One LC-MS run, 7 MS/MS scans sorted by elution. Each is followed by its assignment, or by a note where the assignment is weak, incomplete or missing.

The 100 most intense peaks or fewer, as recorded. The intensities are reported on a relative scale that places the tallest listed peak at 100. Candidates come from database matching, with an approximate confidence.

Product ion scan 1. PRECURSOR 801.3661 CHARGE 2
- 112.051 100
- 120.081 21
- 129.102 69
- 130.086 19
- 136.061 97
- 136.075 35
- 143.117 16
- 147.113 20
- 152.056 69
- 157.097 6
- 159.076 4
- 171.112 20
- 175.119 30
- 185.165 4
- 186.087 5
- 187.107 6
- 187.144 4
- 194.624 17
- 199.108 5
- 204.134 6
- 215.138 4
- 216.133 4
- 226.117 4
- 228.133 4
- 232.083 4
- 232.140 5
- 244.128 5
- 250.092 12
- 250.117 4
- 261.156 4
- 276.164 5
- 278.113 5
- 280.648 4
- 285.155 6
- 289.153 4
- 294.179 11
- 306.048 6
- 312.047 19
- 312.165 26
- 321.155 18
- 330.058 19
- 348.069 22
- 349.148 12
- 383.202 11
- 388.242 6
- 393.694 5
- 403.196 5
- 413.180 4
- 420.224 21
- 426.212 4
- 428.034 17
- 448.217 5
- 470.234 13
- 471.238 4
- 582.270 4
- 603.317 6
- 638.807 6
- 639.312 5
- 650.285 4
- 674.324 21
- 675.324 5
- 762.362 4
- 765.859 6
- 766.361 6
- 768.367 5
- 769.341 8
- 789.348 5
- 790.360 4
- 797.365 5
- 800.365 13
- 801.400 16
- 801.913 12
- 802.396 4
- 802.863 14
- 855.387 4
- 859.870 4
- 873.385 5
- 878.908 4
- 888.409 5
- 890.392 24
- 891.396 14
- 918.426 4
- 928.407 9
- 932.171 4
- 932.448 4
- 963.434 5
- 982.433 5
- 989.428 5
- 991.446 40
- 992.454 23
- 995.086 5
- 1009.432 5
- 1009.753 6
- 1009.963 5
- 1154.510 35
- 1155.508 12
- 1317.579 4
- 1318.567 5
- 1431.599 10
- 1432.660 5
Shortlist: no peptide assigned
Measured neutral mass: 1600.718 Da

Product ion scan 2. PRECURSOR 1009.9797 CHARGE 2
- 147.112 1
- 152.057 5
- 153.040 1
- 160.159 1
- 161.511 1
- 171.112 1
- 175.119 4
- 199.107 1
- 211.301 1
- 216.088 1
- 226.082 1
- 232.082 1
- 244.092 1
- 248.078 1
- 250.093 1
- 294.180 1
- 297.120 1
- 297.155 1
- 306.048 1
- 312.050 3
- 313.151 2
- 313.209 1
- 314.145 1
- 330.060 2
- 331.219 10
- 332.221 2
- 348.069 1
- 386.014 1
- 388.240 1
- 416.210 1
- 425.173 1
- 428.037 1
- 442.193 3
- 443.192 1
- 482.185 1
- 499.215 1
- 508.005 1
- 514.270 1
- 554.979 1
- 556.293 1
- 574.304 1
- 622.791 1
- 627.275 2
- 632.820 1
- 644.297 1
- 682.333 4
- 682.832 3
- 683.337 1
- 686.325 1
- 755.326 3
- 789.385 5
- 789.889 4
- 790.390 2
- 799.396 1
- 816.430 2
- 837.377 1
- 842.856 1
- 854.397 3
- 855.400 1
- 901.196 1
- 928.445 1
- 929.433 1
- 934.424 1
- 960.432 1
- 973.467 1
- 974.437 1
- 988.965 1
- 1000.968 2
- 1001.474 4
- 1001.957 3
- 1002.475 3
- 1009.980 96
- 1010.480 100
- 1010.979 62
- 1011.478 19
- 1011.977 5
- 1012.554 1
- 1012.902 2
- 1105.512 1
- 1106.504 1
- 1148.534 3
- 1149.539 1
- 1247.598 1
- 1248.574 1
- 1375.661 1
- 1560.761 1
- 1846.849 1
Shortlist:
1. [Formyl]-GLNEGQQVGYELEQDRR [probable]
Cleavages seen: 11 of 16; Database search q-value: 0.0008; Measured neutral mass: 2017.945 Da
Annotated peaks: 175.119 is y1 | 331.219 is y2 | 574.304 is y4 | 816.430 is y6 | 632.820 is y10^2 | 789.385 is y13^2 | 199.107 is b2 | 313.151 is b3 | 442.193 is b4 | 499.215 is b5 | 627.275 is b6 | 755.326 is b7 | 854.397 is b8 | 313.209 is y2-18 | 556.293 is y4-18 | 686.325 is y5-17 | 799.396 is y6-17 | 928.445 is y7-17 | 1148.534 is y9-17 | 1247.598 is y10-17 | 1375.661 is y11-17 | 482.185 is b5-17 | 837.377 is b8-17 | 171.112 is a2 | 1000.968 is precursor-18^2 | 1001.474 is precursor-17^2 | 1009.980 is precursor^2 | 226.082 is int NE-18 | 244.092 is int NE | 314.145 is int GQQ | 332.221 is y2 isotope | 443.192 is b4 isotope | 789.889 is y13^2 isotope | 790.390 is y13^2 2nd isotope | 855.400 is b8 isotope | 1010.480 is precursor^2 isotope | 1010.979 is precursor^2 2nd isotope | 1011.478 is precursor^2 3rd isotope | 1149.539 is y9-17 isotope

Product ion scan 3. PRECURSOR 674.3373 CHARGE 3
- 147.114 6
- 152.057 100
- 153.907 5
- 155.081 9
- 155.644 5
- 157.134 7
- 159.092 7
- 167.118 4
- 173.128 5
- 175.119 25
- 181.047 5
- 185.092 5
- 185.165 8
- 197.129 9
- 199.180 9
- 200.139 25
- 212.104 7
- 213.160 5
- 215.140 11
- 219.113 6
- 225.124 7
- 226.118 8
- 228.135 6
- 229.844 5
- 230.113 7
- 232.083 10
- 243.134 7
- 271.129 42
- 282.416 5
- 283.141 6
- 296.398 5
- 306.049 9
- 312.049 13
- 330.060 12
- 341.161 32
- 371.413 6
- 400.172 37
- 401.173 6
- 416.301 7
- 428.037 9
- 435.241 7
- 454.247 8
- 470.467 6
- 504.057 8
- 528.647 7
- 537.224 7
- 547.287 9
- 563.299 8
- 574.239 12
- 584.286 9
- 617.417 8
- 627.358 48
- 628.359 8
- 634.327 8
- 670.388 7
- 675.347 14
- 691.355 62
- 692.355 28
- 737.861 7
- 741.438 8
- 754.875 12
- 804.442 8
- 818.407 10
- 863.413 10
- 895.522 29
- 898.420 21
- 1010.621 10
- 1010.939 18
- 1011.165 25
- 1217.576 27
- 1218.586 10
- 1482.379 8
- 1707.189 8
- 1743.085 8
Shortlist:
1. [Formyl]-EIELADKFENLGAQM[Oxidation]IR [probable]
Cleavages seen: 10 of 16; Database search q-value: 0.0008; Measured neutral mass: 2019.990 Da
Annotated peaks: 175.119 is y1 | 435.241 is y3 | 563.299 is y4 | 634.327 is y5 | 691.355 is y6 | 804.442 is y7 | 754.875 is y13^2 | 271.129 is b2 | 400.172 is b3 | 584.286 is b5 | 1217.576 is b10 | 627.358 is y6-64 | 243.134 is a2 | 401.173 is b3 isotope | 628.359 is y6-64 isotope | 692.355 is y6 isotope | 1218.586 is b10 isotope

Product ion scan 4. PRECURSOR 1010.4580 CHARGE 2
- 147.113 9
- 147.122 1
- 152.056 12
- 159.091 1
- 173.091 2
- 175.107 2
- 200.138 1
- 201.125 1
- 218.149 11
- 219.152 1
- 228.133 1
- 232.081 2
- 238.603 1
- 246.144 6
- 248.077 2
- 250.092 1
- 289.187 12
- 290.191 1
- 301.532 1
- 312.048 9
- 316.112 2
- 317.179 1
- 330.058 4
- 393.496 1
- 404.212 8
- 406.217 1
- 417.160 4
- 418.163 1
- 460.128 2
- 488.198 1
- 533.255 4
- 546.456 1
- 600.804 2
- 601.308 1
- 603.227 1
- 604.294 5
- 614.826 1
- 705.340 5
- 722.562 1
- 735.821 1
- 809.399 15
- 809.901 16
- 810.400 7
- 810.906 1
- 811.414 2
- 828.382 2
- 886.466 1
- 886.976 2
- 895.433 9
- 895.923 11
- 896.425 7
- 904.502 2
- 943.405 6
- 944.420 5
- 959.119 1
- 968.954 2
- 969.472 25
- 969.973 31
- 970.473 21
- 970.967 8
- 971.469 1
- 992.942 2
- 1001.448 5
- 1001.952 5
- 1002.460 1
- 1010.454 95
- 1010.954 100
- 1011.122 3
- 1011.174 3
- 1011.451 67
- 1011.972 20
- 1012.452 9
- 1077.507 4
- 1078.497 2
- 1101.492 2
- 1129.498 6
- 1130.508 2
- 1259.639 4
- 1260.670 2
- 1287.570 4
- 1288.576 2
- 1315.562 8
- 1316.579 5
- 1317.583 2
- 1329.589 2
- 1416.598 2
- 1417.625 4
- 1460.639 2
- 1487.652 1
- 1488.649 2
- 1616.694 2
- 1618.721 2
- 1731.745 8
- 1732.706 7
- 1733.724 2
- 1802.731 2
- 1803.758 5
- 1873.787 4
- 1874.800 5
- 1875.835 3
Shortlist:
1. [Formyl]-SDGDGVLRDWWTAEDAAK [likely]
2. S[Formyl]DGDGVLRDWWTAEDAAK [unlikely]
The fragments leave the site open.
Measured neutral mass: 2018.901 Da
Annotated peaks for the first candidate: 147.113 is y1 | 218.149 is y2 | 289.187 is y3 | 404.212 is y4 | 533.255 is y5 | 604.294 is y6 | 705.340 is y7 | 1077.507 is y9 | 809.399 is y14^2 | 895.433 is y16^2 | 460.128 is b5 | 828.382 is b8 | 943.405 is b9 | 1129.498 is b10 | 1315.562 is b11 | 1416.598 is b12 | 1487.652 is b13 | 1616.694 is b14 | 1731.745 is b15 | 1802.731 is b16 | 1873.787 is b17 | 200.138 is y2-18 | 201.125 is y2-17 | 944.420 is y17-17^2 | 735.821 is b13-17^2 | 1101.492 is a10 | 1287.570 is a11 | 1001.448 is precursor-18^2 | 1010.454 is precursor^2 | 173.091 is int TA | 316.112 is int AED | 417.160 is int TAED | 159.091 is W immonium | 219.152 is y2 isotope | 290.191 is y3 isotope | 418.163 is int TAED isotope | 809.901 is y14^2 isotope | 810.400 is y14^2 2nd isotope | 810.906 is y14^2 3rd isotope | 1001.952 is precursor-18^2 isotope | 1002.460 is precursor-18^2 2nd isotope | 1010.954 is precursor^2 isotope | 1011.451 is precursor^2 2nd isotope | 1130.508 is b10 isotope | 1288.576 is a11 isotope | 1488.649 is b13 isotope | 1874.800 is b17 isotope

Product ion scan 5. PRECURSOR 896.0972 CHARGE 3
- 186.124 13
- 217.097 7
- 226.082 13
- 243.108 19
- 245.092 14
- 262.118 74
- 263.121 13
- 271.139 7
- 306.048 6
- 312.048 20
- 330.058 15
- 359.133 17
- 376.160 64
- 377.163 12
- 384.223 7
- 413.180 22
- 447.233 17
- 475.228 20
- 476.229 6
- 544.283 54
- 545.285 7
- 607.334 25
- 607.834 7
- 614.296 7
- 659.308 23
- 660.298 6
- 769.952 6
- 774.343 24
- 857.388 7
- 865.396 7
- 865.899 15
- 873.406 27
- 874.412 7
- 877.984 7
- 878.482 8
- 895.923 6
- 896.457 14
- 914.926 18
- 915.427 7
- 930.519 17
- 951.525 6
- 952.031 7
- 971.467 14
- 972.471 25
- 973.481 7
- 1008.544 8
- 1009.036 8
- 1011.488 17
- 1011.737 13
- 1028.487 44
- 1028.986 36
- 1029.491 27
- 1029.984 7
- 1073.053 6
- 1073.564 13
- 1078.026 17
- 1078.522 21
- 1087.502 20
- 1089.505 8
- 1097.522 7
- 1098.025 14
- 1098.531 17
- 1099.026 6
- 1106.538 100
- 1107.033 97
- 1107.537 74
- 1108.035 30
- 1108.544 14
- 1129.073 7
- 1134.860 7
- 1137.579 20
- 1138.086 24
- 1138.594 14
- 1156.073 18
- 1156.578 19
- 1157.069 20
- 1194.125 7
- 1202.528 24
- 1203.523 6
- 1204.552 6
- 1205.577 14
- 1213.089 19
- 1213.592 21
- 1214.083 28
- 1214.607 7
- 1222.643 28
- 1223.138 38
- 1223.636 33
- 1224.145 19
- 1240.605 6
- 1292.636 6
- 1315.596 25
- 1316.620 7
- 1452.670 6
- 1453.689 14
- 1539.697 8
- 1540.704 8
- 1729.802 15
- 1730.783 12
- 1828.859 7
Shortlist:
1. FNNVGVNLVW[Trp->Kynurenin]SHLDDVVDDNPASR [probable]
Cleavages seen: 19 of 23; Measured neutral mass: 2685.270 Da
Annotated peaks: 544.283 is y5 | 659.308 is y6 | 774.343 is y7 | 873.406 is y8 | 972.471 is y9 | 1087.502 is y10 | 1202.528 is y11 | 1315.596 is y12 | 1452.670 is y13 | 1539.697 is y14 | 1729.802 is y15 | 865.396 is y15^2 | 1828.859 is y16 | 914.926 is y16^2 | 971.467 is y17^2 | 1028.487 is y18^2 | 1078.026 is y19^2 | 1106.538 is y20^2 | 1156.073 is y21^2 | 262.118 is b2 | 376.160 is b3 | 475.228 is b4 | 1213.089 is b22^2 | 1097.522 is y20-18^2 | 1098.025 is y20-17^2 | 245.092 is b2-17 | 359.133 is b3-17 | 614.296 is b6-17 | 1204.552 is b22-17^2 | 447.233 is a4 | 271.139 is int NVG | 384.223 is int GVNL | 263.121 is b2 isotope | 377.163 is b3 isotope | 476.229 is b4 isotope | 545.285 is y5 isotope | 874.412 is y8 isotope | 915.427 is y16^2 isotope | 973.481 is y9 isotope | 1028.986 is y18^2 isotope | 1029.491 is y18^2 2nd isotope | 1029.984 is y18^2 3rd isotope | 1078.522 is y19^2 isotope | 1098.531 is y20-17^2 isotope | 1099.026 is y20-17^2 2nd isotope | 1107.033 is y20^2 isotope | 1107.537 is y20^2 2nd isotope | 1108.035 is y20^2 3rd isotope | 1156.578 is y21^2 isotope | 1203.523 is y11 isotope | 1213.592 is b22^2 isotope | 1214.083 is b22^2 2nd isotope | 1540.704 is y14 isotope

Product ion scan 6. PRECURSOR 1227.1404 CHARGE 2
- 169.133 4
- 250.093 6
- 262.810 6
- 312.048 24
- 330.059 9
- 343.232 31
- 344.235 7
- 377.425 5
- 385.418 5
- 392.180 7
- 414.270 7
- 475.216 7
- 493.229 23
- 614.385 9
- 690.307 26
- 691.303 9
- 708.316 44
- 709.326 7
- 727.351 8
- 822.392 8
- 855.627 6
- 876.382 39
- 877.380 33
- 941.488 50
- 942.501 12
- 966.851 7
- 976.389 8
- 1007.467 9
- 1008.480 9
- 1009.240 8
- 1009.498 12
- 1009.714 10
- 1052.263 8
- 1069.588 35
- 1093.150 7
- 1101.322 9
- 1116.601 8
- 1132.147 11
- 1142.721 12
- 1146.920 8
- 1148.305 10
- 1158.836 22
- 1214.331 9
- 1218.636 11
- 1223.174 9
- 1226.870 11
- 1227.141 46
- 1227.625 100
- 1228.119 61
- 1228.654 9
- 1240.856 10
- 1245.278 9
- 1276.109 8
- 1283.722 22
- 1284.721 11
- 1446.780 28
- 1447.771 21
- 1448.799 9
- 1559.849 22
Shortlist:
1. [Formyl]-SLYTNTWLYTIKPDDISAPVK [probable]
Cleavages seen: 11 of 20; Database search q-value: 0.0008; Measured neutral mass: 2452.266 Da
Annotated peaks: 343.232 is y3 | 414.270 is y4 | 614.385 is y6 | 941.488 is y9 | 1069.588 is y10 | 1283.722 is y12 | 1446.780 is y13 | 1559.849 is y14 | 392.180 is b3 | 493.229 is b4 | 708.316 is b6 | 1007.467 is b8 | 475.216 is b4-18 | 690.307 is b6-18 | 876.382 is b7-18 | 344.235 is y3 isotope | 709.326 is b6 isotope | 877.380 is b7-18 isotope | 1284.721 is y12 isotope

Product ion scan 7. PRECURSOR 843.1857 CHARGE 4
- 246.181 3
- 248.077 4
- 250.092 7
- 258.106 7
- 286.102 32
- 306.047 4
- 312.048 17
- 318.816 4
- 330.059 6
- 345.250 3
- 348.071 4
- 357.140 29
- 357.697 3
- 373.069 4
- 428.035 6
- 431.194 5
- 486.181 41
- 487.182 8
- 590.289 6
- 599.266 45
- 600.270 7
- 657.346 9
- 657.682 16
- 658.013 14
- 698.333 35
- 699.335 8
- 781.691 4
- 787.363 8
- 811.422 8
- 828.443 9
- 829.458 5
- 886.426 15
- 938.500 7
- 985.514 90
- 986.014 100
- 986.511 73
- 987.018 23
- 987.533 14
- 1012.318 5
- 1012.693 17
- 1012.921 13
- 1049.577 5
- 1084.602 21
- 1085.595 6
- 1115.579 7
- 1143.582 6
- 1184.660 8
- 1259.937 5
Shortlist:
1. [Formyl]-AEGAELVLGSGQFIPGFEDQLVGAKPGDDVVVK [possible]
Measured neutral mass: 3368.714 Da
Annotated peaks: 246.181 is y2 | 345.250 is y3 | 828.443 is y8 | 1084.602 is y11 | 985.514 is y19^2 | 657.346 is y19^3 | 1115.579 is y21^2 | 286.102 is b3 | 357.140 is b4 | 486.181 is b5 | 599.266 is b6 | 698.333 is b7 | 811.422 is b8 | 258.106 is a3 | 431.194 is int PGFE | 487.182 is b5 isotope | 600.270 is b6 isotope | 657.682 is y19^3 isotope | 658.013 is y19^3 2nd isotope | 699.335 is b7 isotope | 986.014 is y19^2 isotope | 986.511 is y19^2 2nd isotope | 987.018 is y19^2 3rd isotope

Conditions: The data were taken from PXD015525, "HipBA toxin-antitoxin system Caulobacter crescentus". Source species: Caulobacter vibrioides NA1000. The study examines three hipBA toxin-antitoxin modules in Caulobacter crescentus and their role in antibiotic persistence and phosphorylation of aminoacyl-tRNA synthetases. These runs are an initial phosphoproteome of unstressed wild-type NA1000 in exponential growth, analysed as strong cation exchange fractions enriched for phosphopeptides. Sample details: strain: NA1000; material: cells; genotype: wild type; time: exponential phase; medium: PYE; extract: SCX fraction, IMAC phosphopeptide enrichment. Protease for the digest: trypsin. Spectra from Q Exactive, fragmentation method HCD.